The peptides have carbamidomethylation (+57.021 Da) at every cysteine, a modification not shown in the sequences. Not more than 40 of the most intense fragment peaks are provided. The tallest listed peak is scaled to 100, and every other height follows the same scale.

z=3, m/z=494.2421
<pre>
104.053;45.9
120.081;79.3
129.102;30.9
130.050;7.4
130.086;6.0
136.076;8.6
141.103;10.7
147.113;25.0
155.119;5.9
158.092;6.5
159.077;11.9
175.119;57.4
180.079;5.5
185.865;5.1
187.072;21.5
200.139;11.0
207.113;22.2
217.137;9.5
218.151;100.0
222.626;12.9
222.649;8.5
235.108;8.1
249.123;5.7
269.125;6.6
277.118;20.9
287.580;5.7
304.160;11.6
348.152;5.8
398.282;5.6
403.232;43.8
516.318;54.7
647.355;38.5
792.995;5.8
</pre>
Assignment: ASFGEGGEVMLVER
Chance of being right: 90%
Could also be: none close
Formula: C63H101N17O22S; Explained intensity: 57%; Backbone bonds with an ion: 6 of 13; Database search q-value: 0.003; Protein: Uncharacterized protein (SMACR_01282, A0A8S8ZXI4); Protein positions: 238-251; Precursor neutral mass: 1479.704 Da
Peak annotations:
<pre>
104.053;45.9 <imm M>
120.081;79.3 <imm F>
129.102;30.9 <?>
130.050;7.4 <?>
130.086;6.0 <?>
136.076;8.6 <?>
141.103;10.7 <?>
147.113;25.0 <?>
155.119;5.9 <?>
158.092;6.5 <y(1)-NH3>
159.077;11.9 <b(2)>
175.119;57.4 <y(1)>
180.079;5.5 <?>
185.865;5.1 <?>
187.072;21.5 <GE internal>
200.139;11.0 <?>
207.113;22.2 <SF-CO internal>
217.137;9.5 <?>
218.151;100.0 <?>
222.626;12.9 <?>
222.649;8.5 <?>
235.108;8.1 <SF internal>
249.123;5.7 <?>
269.125;6.6 <?>
277.118;20.9 <?>
287.580;5.7 <?>
304.160;11.6 <y(2)>
348.152;5.8 <?>
398.282;5.6 <?>
403.232;43.8 <y(3)>
516.318;54.7 <y(4)>
647.355;38.5 <y(5)>
792.995;5.8 <?>
</pre>

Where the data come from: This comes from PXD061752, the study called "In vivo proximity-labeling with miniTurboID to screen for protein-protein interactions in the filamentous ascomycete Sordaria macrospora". Biological source: Sordaria macrospora. Proximity labeling (BioID) with a smaller miniTurboID biotin ligase was tested in the filamentous fungus Sordaria macrospora, using the STRIPAK interactor SCI1 as bait. Strains expressing SCI1-TurboID, SCI1-miniTurboID (complementing a sci1 deletion) or free TurboID (control) were grown in three biological replicates, and biotinylated proteins were enriched and identified by label-free LC-MS. Mycelium grown 3 days in BMM, biotin pulse; lysis, Strep-Tactin affinity capture of biotinylated proteins, SDS-PAGE, in-gel trypsin digestion, C18 StageTips; nanoLC C18 on Q Exactive HF, data-dependent top10 HCD; MaxQuant LFQ. Sample details: material: mycelium, biotin affinity-enriched proteins; medium: Biomalt maize medium. Digest: trypsin. Mass spectrometer: Q Exactive HF. Charge deconvolution was applied to those fragments whose charge was readable.